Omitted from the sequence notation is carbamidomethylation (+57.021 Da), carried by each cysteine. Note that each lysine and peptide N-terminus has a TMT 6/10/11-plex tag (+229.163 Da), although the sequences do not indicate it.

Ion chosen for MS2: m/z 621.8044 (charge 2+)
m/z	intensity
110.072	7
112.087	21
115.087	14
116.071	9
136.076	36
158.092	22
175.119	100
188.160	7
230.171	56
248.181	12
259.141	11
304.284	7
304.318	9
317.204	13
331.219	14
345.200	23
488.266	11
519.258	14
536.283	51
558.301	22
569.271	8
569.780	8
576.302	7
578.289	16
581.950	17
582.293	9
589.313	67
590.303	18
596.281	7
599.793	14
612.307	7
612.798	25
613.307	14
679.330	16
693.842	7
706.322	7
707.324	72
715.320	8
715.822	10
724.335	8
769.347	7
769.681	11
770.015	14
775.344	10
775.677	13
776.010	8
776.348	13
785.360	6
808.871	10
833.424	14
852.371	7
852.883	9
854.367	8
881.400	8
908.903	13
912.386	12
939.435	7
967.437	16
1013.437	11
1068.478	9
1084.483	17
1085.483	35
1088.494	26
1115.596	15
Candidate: TSCEPYTR
Conf.: 0.95
Mods: only the fixed ones
Monoisotopic mass: 1241.5913 Da
Error: +2.3 ppm
Bond coverage: 5 of 7
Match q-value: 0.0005
Species: Rattus norvegicus
Neutral mass: 1241.594 Da
Residues whose order the peaks leave open: S2-C3, P5-Y6
Marked peaks:
immonium R-NH3: 112.087
immonium Y: 136.076
y1-NH3: 158.092
y1: 175.119
cleaved tag: 230.171
y2-NH3: 259.141
b1: 331.219
y4-NH3: 519.258
y4: 536.283
b3: 578.289
parent-H2O²⁺: 612.798
a4: 679.330
b4: 707.324
y7: 912.386
b6: 967.437
b7: 1068.478

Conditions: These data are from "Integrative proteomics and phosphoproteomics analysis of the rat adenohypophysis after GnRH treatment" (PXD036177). The material is from Rattus norvegicus. Sample details: material: adenohypophysis; multiplexed conditions: negative control and GnRH (gonadorelin) treated. Protease: trypsin. The mass spectrometer used was Q Exactive HF, with HCD as the fragmentation method.